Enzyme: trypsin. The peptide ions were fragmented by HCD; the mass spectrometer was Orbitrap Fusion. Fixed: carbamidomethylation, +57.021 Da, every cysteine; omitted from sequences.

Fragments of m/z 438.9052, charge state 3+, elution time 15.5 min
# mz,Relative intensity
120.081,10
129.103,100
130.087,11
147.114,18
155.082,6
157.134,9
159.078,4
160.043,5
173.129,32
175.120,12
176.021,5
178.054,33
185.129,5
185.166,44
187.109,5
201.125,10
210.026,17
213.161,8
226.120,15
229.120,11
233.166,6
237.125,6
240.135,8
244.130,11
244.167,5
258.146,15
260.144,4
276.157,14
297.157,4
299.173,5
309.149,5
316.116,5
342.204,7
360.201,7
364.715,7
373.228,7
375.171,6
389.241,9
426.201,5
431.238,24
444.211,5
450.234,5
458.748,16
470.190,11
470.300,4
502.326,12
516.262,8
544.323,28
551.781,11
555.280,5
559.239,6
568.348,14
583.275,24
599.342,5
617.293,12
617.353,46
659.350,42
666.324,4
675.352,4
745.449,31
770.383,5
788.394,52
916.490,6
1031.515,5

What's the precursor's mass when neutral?
From (m/z − 1.00728) × 3 we get 1313.694 Da.

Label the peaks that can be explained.
175.120 = y1; 360.201 = y3; 431.238 = y4; 544.323 = y5; 659.350 = y6; 788.394 = y7; 916.490 = y8; 458.748 = y8(2+); 1031.515 = y9; 516.262 = y9(2+); 551.781 = y10(2+); 213.161 = b2; 770.383 = y7-H2O; 450.234 = y8-NH3(2+); 185.166 = a2; 299.173 = internal IAN; 444.211 = internal ADKE

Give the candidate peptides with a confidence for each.
VIADKEDIANAR (prob. 99%)

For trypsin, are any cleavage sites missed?
1 in total, after K5.

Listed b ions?
b2.

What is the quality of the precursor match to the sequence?
m/z calculated: 438.9053. Resulting error: -0.1 ppm.